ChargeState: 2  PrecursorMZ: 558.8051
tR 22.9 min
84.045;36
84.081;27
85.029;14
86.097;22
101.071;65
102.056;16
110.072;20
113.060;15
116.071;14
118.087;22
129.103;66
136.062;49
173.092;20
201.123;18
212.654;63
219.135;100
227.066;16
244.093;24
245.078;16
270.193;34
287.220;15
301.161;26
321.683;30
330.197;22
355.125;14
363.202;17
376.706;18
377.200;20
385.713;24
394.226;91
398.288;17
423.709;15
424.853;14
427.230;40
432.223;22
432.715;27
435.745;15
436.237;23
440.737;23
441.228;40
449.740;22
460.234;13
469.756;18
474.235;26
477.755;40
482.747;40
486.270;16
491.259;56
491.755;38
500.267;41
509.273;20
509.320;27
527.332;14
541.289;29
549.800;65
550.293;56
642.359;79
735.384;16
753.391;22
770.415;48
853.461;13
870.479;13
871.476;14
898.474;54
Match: RLKEDQQTV (prob. 99%)
Modifications: none; Elemental formula: C46H81N15O17; Calculated mass: 1115.5935 Da; Mass error: +1.9 ppm; Matched intensity: 57%; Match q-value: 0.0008; Source protein: Nucleolar protein 10 (NOL10, Q9BSC4); Residues: 579-587; Residues whose order the peaks leave open: R1-L2
Fragment annotation:
84.045;36 = Imm-E-H2O
84.081;27 = Imm-K-NH3
85.029;14 = n/a
86.097;22 = Imm-L/I
101.071;65 = Imm-Q
102.056;16 = Imm-E
110.072;20 = n/a
113.060;15 = n/a
116.071;14 = n/a
118.087;22 = y1
129.103;66 = n/a
136.062;49 = n/a
173.092;20 = n/a
201.123;18 = y2-H2O
212.654;63 = n/a
219.135;100 = y2
227.066;16 = int ED-H2O
244.093;24 = int DQ
245.078;16 = int ED
270.193;34 = b2
287.220;15 = n/a
301.161;26 = n/a
321.683;30 = b5^2
330.197;22 = n/a
355.125;14 = n/a
363.202;17 = n/a
376.706;18 = b6-H2O^2
377.200;20 = b6-NH3^2
385.713;24 = b6^2
394.226;91 = n/a
398.288;17 = b3
423.709;15 = n/a
424.853;14 = n/a
427.230;40 = n/a
432.223;22 = n/a
432.715;27 = n/a
435.745;15 = n/a
436.237;23 = n/a
440.737;23 = b7-H2O^2
441.228;40 = b7-NH3^2
449.740;22 = b7^2
460.234;13 = n/a
469.756;18 = n/a
474.235;26 = n/a
477.755;40 = n/a
482.747;40 = n/a
486.270;16 = n/a
491.259;56 = b8-H2O^2
491.755;38 = b8-NH3^2
500.267;41 = b8^2
509.273;20 = n/a
509.320;27 = b4-H2O
527.332;14 = b4
541.289;29 = n/a
549.800;65 = precursor-H2O^2
550.293;56 = precursor-NH3^2
642.359;79 = b5
735.384;16 = n/a
753.391;22 = b6-NH3
770.415;48 = b6
853.461;13 = n/a
870.479;13 = a7
871.476;14 = a7+i
898.474;54 = b7

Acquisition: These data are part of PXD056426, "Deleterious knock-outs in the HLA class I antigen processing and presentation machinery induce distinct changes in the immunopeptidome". The analysed material came from Homo sapiens. Recorded for this sample: strain: HAP1; material: cultured cells; extract: HLA class I immunopeptides (W6/32 immunoprecipitation). The peptides were analyzed without enzymatic digestion. Fragment spectra were generated by HCD and measured on Q Exactive HF.